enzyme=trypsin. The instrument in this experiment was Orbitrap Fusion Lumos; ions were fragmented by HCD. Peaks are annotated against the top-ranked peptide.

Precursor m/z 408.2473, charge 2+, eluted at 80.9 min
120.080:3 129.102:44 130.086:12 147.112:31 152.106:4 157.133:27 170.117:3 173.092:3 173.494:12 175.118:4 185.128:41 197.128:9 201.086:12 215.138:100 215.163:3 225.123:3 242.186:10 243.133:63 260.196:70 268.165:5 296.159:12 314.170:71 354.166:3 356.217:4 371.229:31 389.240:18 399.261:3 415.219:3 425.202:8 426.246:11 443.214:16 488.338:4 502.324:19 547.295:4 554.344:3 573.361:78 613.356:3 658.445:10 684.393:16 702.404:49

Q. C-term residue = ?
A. Lysine, K.

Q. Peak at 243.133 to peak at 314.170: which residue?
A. Subtraction gives 71.037, which matches the residue mass of alanine (A) (71.037).

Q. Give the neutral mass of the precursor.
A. Neutral mass = 2 × (m/z − 1.00728) = 814.480 Da.

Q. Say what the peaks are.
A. y1 (147.11); y2 (260.20); y3 (389.24); y4 (502.32); y5 (573.36); y6 (702.40); b2 (243.13); b3 (314.17); y1-H2O (129.10); y1-NH3 (130.09); y2-H2O (242.19); y3-H2O (371.23); y6-H2O (684.39); b2-H2O (225.12); b3-H2O (296.16); a2 (215.14); internal AL-CO (157.13); internal EA-CO (173.09); internal AL (185.13); internal EA (201.09); internal LEL (356.22); internal EALE (443.21)

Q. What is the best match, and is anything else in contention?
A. LEALELK
Confidence in the match: probable, 90%
Alternatives: none